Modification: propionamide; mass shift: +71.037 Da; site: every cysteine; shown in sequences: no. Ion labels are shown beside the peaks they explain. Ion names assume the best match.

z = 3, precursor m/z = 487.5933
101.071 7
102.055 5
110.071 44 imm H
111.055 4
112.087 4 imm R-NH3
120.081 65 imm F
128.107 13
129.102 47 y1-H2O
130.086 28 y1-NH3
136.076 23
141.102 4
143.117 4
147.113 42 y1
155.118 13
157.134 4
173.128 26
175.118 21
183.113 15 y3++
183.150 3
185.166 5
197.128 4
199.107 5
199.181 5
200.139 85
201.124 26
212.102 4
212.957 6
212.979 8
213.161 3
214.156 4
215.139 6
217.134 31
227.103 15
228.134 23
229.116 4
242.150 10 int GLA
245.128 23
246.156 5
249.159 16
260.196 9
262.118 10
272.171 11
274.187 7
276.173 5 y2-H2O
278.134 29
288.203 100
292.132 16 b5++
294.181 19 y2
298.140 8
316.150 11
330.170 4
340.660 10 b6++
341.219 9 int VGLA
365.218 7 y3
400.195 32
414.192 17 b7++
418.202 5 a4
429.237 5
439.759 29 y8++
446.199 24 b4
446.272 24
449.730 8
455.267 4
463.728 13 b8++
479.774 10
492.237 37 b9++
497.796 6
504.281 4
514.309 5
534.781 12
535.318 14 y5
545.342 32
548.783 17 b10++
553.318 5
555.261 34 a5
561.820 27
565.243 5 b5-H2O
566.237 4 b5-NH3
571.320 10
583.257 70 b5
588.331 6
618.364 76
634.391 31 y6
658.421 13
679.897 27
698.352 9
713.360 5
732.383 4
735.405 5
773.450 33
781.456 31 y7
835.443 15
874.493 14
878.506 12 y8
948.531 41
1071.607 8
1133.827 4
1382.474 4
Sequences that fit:
1. RDSSHPFVGLAFK (0.99)
PTMs: none | Theoretical neutral mass: 1459.7572 Da | Precursor mass error: +0.6 ppm | Explained intensity: 39% | Bond coverage: 9 of 12 | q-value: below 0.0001 | Taxon: Bos taurus | Order taken from the database: R1-S4

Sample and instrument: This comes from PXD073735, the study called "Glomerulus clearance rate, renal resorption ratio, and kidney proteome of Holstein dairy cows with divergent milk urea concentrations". The biological material was derived from Bos taurus. The sample: strain: German Holstein; material: kidney cortex and medulla; medium: total mixed ration, 15% crude protein. The proteins underwent trypsin digestion. Measured on Q Exactive HF.